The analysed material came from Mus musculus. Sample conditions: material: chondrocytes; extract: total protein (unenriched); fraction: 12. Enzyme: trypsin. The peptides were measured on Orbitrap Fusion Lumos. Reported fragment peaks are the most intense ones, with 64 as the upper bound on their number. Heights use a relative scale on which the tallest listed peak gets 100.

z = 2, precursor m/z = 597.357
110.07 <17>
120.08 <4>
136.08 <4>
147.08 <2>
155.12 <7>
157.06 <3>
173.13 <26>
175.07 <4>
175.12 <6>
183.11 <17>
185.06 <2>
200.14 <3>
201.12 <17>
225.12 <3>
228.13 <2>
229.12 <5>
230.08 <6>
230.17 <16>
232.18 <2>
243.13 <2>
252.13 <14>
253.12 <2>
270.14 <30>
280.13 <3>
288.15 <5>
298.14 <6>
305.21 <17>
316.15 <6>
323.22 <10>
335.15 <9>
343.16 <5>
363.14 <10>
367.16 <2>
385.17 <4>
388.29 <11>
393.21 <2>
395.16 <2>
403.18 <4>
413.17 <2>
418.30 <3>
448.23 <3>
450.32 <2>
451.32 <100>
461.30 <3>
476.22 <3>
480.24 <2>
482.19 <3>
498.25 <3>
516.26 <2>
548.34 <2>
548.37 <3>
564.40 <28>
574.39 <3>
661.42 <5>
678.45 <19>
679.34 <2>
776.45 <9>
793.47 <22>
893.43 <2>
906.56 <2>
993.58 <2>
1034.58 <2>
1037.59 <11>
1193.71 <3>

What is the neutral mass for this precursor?
1192.699 Da; that is (m/z − 1.00728) times 2.

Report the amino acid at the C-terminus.
Lysine (K)

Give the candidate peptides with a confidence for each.
- LSSLDNLK(+304.21): 0.99

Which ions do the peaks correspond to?
147.08 = int(SS-CO) | 157.06 = int(SS-H2O) | 173.13 = a2 | 175.07 = int(SS) | 183.11 = b2-H2O | 200.14 = int(NL-CO) | 201.12 = b2 | 228.13 = int(NL) | 229.12 = int(LD) | 230.08 = int(DN) | 270.14 = b3-H2O | 288.15 = b3 | 298.14 = int(SLD-H2O) | 305.21 = intact tag | 316.15 = int(SLD) | 343.16 = int(LDN) | 403.18 = int(SSLD) | 451.32 = y1 | 498.25 = b5-H2O | 516.26 = b5 | 564.40 = y2 | 661.42 = y3-NH3 | 678.45 = y3 | 776.45 = y4-NH3 | 793.47 = y4 | 906.56 = y5 | 993.58 = y6 | 1193.71 = precursor